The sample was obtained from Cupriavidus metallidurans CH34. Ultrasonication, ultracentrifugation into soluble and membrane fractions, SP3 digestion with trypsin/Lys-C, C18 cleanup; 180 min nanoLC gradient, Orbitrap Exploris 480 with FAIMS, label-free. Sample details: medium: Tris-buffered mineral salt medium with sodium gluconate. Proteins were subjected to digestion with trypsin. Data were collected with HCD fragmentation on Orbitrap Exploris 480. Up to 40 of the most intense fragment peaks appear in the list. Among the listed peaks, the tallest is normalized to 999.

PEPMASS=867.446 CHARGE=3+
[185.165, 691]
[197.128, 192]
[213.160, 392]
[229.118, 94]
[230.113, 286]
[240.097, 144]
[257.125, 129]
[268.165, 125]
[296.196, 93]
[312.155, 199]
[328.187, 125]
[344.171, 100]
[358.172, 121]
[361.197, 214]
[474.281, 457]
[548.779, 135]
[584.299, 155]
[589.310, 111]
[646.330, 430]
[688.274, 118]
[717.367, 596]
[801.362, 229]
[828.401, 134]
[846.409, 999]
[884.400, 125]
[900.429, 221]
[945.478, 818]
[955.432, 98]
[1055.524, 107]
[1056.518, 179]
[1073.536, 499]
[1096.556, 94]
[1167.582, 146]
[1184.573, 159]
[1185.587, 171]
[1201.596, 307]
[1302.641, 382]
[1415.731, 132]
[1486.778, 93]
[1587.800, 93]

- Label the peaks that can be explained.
  361.197 -> y2 +WR, 474.281 -> y3 +I, 589.310 -> y4 +D, 646.330 -> y5 +G, 717.367 -> y6 +A, 846.409 -> y7 +E, 945.478 -> y8 +V, 1073.536 -> y9 +Q, 1201.596 -> y10 +Q, 1302.641 -> y11 +T, 1415.731 -> y12 +L, 1587.800 -> y14 +TA, 213.160 -> b2 +IV, 328.187 -> b3 +D, 801.362 -> b8, 900.429 -> b9 +V, 344.171 -> y2-NH3, 828.401 -> y7-H2O, 1055.524 -> y9-H2O, 1056.518 -> y9-NH3, 1184.573 -> y10-NH3, 1096.556 -> b11-H2O, 1167.582 -> b12-H2O, 185.165 -> a2, 229.118 -> int(EV), 230.113 -> int(TQ), 257.125 -> int(QQ), 358.172 -> int(TQQ), 1185.587 -> y10-NH3 isotope

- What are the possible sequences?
  1. IVDN(deam)ATGEVLTALTQQVEAGDIWR: 0.90

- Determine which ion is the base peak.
  m/z 846.409 is y7: the last 7 residues (EAGDIWR), charge 1+.

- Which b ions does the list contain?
  b2, b3, b8 and b9.